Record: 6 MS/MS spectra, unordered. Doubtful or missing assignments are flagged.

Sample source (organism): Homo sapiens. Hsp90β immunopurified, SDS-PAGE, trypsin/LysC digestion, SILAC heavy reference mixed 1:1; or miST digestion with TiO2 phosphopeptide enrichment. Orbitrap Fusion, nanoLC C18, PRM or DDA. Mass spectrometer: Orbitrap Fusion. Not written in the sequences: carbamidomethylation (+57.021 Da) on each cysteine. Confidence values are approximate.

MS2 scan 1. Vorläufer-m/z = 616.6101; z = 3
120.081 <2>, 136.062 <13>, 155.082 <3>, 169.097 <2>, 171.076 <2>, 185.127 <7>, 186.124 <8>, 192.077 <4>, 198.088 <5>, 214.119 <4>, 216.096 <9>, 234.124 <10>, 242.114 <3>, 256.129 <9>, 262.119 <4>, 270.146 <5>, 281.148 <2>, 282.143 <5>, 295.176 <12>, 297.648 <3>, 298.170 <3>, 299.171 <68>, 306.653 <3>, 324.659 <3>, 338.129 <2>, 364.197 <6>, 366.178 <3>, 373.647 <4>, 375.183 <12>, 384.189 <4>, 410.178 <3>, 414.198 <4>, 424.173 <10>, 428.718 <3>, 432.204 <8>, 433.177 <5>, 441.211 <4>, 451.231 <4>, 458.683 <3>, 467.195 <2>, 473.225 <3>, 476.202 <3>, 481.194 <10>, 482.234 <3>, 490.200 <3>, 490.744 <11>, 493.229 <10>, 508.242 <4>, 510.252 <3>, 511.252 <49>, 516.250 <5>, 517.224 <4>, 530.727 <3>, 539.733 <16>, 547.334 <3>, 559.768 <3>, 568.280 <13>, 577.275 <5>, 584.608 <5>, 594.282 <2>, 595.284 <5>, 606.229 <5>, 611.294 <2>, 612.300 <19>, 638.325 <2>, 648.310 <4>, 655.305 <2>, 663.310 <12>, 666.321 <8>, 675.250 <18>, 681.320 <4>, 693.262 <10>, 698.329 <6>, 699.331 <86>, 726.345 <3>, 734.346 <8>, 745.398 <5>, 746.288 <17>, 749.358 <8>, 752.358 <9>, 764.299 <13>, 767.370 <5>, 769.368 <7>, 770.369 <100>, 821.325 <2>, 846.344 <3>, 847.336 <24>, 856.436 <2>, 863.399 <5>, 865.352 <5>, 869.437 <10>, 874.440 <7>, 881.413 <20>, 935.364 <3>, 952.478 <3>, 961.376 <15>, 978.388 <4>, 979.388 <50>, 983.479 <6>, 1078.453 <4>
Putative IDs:
1) R[+10.0083]QS[+79.9663]SGSATNVASTPDNR[+10.0083]: moderate
2) R[+10.0083]QSS[+79.9663]GSATNVASTPDNR[+10.0083]: very low
Localization is not certain.
Organism: Homo sapiens
Assignments for the leading candidate:
y1: 185.127
internal NV-CO: 186.124
internal TN-H2O: 198.088
internal NV: 214.119
internal TN: 216.096
y4++: 256.129
y2-NH3: 282.143
b2: 295.176
y5-H2O++: 297.648
y2: 299.171
y5++: 306.653
b6-H2O++: 338.129
b3-H3PO4: 364.197
b7-H2O++: 373.647
b8-H3PO4++: 384.189
y3: 414.198
b8-H2O++: 424.173
b8++: 433.177
b9-H3PO4++: 441.211
b4-H3PO4: 451.231
b9-H2O++: 481.194
b9++: 490.200
b10-H3PO4++: 490.744
y4: 511.252
b10-H2O++: 530.727
b10++: 539.733
b6-H3PO4: 595.284
b5: 606.229
y5: 612.300
b7-H3PO4: 666.321
b6-H2O: 675.250
y6-H2O: 681.320
b6: 693.262
y6: 699.331
b15-H3PO4++: 726.345
b7-H2O: 746.288
y7-H2O: 752.358
b7: 764.299
b8-H3PO4: 767.370
y7: 770.369
b8-H2O: 847.336
b8: 865.352
y8: 869.437
b9-H3PO4: 881.413
b9-H2O: 961.376
b9: 979.388
y9: 983.479
b10: 1078.453

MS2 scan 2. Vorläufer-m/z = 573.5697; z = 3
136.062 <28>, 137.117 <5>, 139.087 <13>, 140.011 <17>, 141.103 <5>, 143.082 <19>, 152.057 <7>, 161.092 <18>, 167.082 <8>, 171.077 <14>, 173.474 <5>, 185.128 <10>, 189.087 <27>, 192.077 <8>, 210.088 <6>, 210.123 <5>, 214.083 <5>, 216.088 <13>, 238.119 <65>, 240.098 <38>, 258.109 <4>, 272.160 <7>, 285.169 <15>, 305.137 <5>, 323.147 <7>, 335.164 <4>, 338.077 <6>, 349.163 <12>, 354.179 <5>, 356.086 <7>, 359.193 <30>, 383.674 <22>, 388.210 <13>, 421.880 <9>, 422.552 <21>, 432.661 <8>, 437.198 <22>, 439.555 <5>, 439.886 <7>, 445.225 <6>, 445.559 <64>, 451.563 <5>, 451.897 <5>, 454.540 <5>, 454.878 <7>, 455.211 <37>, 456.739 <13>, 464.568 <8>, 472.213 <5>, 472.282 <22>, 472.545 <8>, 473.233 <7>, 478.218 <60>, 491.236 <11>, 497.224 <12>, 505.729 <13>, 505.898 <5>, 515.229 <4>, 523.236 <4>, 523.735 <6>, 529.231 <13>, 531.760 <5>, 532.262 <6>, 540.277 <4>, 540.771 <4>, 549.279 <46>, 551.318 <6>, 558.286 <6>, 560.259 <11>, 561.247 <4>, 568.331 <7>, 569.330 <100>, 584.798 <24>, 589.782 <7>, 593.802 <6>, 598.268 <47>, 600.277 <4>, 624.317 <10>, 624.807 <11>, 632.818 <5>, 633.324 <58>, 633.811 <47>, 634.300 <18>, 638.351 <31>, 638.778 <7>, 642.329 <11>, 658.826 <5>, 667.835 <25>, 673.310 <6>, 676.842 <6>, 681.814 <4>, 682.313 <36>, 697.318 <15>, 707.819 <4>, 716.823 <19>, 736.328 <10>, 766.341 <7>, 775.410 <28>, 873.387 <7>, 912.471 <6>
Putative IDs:
1) STS[+79.9663]PAGQHHS[+79.9663]PISSR[+10.0083]: high
Formula: C57[13C]6H103N19[15N]4O29P2 | Calculated mass: 1717.6850 Da | Precursor mass error: +1.3 ppm | Explained intensity: 46% | Organism: Homo sapiens
Assignments:
a2: 161.092
b2-H2O: 171.077
y1: 185.128
b2: 189.087
b3-H3PO4: 258.109
y2: 272.160
y5++: 285.169
internal GQH: 323.147
b3-H2O: 338.077
internal PAGQ: 354.179
b3: 356.086
y3: 359.193
y7-H3PO4++: 388.210
y7++: 437.198
y12+++: 455.211
y8-H3PO4++: 456.739
internal PAGQH: 491.236
y8++: 505.729
y10-H3PO4++: 549.279
y5-H2O: 551.318
y9-NH3++: 561.247
y5: 569.330
y11-H3PO4++: 584.798
y10++: 598.268
y12-H3PO4++: 633.324
y6-H3PO4: 638.351
y12-H2O++: 673.310
y12++: 682.313
y13-H3PO4++: 716.823
y6: 736.328
y7-H3PO4: 775.410
y7: 873.387
y8-H3PO4: 912.471

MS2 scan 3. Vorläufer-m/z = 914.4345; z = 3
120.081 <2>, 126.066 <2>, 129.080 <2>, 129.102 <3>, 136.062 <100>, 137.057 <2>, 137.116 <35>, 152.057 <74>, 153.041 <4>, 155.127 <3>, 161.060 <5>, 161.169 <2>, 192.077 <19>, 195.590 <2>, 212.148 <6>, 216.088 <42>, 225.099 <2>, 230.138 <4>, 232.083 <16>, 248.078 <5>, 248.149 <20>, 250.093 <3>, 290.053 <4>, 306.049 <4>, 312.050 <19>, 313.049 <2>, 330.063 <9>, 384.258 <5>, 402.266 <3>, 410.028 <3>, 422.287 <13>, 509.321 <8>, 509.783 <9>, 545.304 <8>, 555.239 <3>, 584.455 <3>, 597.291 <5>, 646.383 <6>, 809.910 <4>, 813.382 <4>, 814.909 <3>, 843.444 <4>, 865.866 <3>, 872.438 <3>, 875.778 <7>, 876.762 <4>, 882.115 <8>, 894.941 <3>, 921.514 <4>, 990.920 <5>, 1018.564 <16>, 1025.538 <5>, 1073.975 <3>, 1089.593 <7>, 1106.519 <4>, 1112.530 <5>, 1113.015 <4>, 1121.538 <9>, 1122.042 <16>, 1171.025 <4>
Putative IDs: not identified

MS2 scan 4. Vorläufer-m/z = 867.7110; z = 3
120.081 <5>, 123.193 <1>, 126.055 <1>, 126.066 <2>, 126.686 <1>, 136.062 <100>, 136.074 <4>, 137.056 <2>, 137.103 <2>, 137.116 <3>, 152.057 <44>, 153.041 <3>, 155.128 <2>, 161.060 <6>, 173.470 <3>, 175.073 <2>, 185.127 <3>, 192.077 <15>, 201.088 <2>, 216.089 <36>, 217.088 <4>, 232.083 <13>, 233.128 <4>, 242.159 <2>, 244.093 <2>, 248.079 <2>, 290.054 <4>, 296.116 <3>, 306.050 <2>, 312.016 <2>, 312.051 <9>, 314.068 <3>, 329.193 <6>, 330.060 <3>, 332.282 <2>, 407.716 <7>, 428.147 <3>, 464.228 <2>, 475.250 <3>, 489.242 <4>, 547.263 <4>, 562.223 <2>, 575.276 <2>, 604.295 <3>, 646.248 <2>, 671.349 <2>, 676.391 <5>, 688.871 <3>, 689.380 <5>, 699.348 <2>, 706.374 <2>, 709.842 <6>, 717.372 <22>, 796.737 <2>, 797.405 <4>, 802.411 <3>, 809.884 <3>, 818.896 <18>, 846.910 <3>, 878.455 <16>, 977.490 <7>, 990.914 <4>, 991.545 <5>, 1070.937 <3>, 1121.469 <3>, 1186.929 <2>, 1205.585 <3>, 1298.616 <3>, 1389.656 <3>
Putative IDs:
1) R[+10.0083]HQDGLPYIDDS[+79.9663]PSSS[+79.9663]PHLSSK[+8.0142]: low
2) R[+10.0083]HQDGLPYIDDSPS[+79.9663]SS[+79.9663]PHLSSK[+8.0142]: very low
3) R[+10.0083]HQDGLPYIDDSPSS[+79.9663]S[+79.9663]PHLSSK[+8.0142]: very low
4) R[+10.0083]HQDGLPYIDDS[+79.9663]PS[+79.9663]SSPHLSSK[+8.0142]: very low
Localization is not certain.
Organism: Homo sapiens
Assignments for the leading candidate:
Y immonium: 136.074
y1-H2O: 137.116
y1: 155.128
y2: 242.159
y3: 329.193
b7++: 407.716
b8++: 489.242
b4: 547.263
y6: 676.391
a6: 689.380
b6: 717.372
b7-NH3: 797.405
b8: 977.490
y17-NH3++: 990.914
b10: 1205.585
b12-H3PO4: 1389.656

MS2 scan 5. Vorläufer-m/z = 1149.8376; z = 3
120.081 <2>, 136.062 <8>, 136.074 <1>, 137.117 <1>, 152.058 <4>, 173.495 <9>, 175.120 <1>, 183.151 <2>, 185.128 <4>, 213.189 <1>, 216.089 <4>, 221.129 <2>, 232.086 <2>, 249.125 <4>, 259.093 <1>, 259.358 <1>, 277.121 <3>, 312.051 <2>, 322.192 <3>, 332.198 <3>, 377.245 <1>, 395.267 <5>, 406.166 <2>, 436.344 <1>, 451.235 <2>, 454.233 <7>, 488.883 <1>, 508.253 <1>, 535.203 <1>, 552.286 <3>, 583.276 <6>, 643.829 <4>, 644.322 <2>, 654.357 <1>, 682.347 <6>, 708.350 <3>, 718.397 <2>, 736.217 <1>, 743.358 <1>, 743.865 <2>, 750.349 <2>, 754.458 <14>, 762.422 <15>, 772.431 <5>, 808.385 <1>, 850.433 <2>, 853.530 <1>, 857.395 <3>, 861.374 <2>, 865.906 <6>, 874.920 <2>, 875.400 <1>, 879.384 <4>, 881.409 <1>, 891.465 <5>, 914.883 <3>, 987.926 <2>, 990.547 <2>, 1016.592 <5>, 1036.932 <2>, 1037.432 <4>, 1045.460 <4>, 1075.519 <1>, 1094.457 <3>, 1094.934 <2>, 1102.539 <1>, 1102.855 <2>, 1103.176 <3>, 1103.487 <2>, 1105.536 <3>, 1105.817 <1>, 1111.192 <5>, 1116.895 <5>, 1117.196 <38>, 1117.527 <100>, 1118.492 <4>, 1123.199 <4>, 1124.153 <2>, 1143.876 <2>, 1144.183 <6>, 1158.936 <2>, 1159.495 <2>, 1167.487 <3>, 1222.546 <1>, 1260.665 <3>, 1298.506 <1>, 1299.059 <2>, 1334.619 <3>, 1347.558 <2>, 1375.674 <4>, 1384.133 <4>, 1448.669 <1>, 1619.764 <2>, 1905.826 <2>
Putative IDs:
1) AR[+10.0083]TDEVPAGGSR[+10.0083]S[+79.9663]EAEDEDDEDYVPYVPLR[+10.0083]: moderate
2) AR[+10.0083]TDEVPAGGS[+79.9663]R[+10.0083]SEAEDEDDEDYVPYVPLR[+10.0083]: very low
Localization is not certain.
Organism: Homo sapiens
Assignments for the leading candidate:
Y immonium: 136.074
y1: 185.128
b2-NH3: 221.129
y3: 395.267
b4: 454.233
b5: 583.276
b13-H3PO4++: 643.829
b13-H3PO4++ isotope: 644.322
a6: 654.357
b6: 682.347
b14-H3PO4++: 708.350
b15-H3PO4++: 743.865
y6: 754.458
b16-H3PO4++: 808.385
b8: 850.433
y7: 853.530
b16++: 857.395
b17-H3PO4++: 865.906
b17++: 914.883
b19-H3PO4++: 987.926
y8: 1016.592
b19++: 1036.932
b19++ isotope: 1037.432
b20-H3PO4++: 1045.460
b20++: 1094.457
precursor-H3PO4+++: 1117.196
precursor-H3PO4+++ isotope: 1117.527
precursor-NH3+++: 1144.183
b22-H3PO4++: 1167.487
y10: 1260.665
y24-H3PO4++: 1334.619
b24++: 1347.558
y11: 1375.674
y25-H3PO4++: 1384.133
y26-H3PO4++: 1448.669
y13: 1619.764

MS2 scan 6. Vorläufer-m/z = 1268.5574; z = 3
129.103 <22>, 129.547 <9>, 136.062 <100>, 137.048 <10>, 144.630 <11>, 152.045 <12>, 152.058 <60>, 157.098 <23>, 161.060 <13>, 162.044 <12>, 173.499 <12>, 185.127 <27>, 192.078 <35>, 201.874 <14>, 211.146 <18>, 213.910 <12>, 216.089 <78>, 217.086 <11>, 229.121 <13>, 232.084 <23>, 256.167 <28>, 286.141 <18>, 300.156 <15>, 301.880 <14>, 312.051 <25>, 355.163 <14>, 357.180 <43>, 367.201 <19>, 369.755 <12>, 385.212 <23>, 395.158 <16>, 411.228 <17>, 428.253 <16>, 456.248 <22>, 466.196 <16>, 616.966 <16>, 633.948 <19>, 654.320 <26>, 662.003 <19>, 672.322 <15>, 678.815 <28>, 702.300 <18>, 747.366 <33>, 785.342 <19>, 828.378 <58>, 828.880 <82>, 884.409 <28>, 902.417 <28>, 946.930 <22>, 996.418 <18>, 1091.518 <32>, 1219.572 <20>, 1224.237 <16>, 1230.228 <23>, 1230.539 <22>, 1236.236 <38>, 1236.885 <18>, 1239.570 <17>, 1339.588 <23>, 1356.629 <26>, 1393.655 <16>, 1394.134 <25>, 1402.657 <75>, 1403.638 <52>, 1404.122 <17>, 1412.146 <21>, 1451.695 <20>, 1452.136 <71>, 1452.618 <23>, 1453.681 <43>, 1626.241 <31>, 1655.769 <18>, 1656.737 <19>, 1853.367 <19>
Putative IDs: unknown